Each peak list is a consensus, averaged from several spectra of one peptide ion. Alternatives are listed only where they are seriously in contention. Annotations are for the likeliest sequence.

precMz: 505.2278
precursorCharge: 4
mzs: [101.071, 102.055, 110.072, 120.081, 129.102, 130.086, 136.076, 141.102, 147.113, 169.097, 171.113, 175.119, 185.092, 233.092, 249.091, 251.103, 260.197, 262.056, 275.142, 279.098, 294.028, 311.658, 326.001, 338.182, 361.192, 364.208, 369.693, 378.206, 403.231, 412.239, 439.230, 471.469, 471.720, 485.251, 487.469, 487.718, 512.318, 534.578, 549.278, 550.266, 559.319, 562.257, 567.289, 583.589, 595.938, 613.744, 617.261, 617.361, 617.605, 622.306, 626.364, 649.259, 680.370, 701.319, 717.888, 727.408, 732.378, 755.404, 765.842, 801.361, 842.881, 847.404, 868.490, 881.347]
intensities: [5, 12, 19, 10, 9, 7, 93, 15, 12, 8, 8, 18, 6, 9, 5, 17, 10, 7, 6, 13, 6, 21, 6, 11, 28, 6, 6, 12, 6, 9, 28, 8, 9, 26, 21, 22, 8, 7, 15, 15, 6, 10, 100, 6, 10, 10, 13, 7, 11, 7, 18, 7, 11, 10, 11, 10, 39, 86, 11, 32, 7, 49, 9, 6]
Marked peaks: 136.08 imm. Y; 801.36 y12++; 361.19 y5++; 485.25 y3; 487.72 y15++++ 13C; 311.66 y4++; 487.47 y15++++; 110.07 imm. H; 175.12 y1; 141.10 a2; 617.26 b6; 102.06 imm. E; 338.18 y2; 765.84 y11++; 120.08 imm. F; 701.32 y10++; 169.10 b2; 534.58 y12+++; 649.26 b11++; 622.31 y4; 583.59 y13+++
Sequences that fit:
1. APTM[Oxidation]AEMYRDDVHFYR 99%
Formula: C88H128N24O27S2
Explained intensity: 38%
Cleavages seen: 11 of 15
Order not shown by the fragments: M7-D11

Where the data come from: Sample: Escherichia coli. Fragmented by HCD.